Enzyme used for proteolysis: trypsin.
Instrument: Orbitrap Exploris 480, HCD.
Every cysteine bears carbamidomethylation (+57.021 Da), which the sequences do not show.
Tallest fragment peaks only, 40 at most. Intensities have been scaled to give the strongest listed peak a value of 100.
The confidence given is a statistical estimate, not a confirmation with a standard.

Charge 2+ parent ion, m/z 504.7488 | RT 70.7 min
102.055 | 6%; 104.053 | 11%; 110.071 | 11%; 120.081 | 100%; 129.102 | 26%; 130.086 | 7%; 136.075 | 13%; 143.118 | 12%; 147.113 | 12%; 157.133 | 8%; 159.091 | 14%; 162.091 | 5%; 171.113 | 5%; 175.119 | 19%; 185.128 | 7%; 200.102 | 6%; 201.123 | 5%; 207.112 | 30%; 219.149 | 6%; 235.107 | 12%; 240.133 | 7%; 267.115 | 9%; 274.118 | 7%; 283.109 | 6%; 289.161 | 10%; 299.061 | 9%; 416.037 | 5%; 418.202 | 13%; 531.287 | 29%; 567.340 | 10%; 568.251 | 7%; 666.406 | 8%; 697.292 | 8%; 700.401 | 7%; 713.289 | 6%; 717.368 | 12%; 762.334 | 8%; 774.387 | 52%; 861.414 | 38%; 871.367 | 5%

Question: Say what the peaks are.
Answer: E immonium at 102.055; F immonium at 120.081; W immonium at 159.091; y1 at 175.119; a2 at 207.112; b2 at 235.107; b3-H2O at 274.118; y2 at 289.161; y3 at 418.202; y4 at 531.287; y5 at 717.368; y6 at 774.387; y7 at 861.414

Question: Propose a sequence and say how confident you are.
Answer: FSGWLENR
Chance of being right: 99%

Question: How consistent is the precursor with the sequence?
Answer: Theoretical m/z = 504.7485, thus error = +0.6 ppm.

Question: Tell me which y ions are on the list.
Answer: y1, y2, y3, y4, y5, y6 and y7.